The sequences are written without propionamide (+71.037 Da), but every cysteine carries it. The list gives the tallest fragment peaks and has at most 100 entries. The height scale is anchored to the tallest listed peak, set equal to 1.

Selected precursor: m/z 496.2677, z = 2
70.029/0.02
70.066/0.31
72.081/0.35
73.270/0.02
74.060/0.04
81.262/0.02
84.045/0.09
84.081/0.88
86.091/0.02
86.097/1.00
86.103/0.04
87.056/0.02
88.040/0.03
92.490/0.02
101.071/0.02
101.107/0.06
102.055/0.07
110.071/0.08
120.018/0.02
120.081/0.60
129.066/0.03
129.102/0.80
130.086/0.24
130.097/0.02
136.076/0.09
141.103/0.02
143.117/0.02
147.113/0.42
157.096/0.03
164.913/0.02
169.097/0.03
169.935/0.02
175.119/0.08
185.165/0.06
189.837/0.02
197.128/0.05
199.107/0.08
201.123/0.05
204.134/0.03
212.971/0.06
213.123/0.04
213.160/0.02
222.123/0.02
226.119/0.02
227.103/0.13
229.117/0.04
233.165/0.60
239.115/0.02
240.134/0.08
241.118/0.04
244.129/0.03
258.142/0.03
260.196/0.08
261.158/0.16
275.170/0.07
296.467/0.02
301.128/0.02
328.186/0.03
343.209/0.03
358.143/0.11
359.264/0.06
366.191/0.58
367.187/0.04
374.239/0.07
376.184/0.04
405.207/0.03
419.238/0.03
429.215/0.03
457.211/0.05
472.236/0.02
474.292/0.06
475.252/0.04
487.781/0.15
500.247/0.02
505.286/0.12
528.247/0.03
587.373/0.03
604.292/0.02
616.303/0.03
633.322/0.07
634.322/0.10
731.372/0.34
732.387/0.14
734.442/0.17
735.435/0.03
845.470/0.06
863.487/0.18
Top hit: FIPEMVAGK
Confidence: 0.99
Monoisotopic mass: 990.5208 Da
Error: +0.0 ppm
Matched intensity: 73%
Backbone bonds with an ion: 6 of 8
Organism: Bos taurus
Residues whose order the peaks leave open: F1-I2, E4-M5
Labelled peaks: 86.097 (immonium L/I), 84.081 (immonium K-17), 129.102 (y(1)-18), 233.165 (a(2)), 120.081 (immonium F), 366.191 (y(7)^2), 147.113 (y(1)), 72.081 (immonium V), 731.372 (y(7)), 70.066 (immonium P), 130.086 (y(1)-17), 261.158 (b(2)), 227.103 (internal-PE), 358.143 (internal-PEM), 634.322 (y(6)), 84.045 (immonium E-18), 199.107 (internal-PE-28), 374.239 (y(4)), 102.055 (immonium E), 275.170 (y(3)), 101.107 (immonium K), 457.211 (internal-PEMV), 258.142 (y(3)-17), 204.134 (y(2)), 528.247 (internal-PEMVA), 129.066 (internal-AG), 101.071 (internal-AG-28)

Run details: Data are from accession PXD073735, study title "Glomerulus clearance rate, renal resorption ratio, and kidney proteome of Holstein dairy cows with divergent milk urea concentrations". The sample analysed here came from Bos taurus. Experimental condition: strain: German Holstein; material: kidney cortex and medulla; medium: total mixed ration, 15% crude protein. Enzyme used for proteolysis: trypsin. For these measurements the instrument was Q Exactive HF.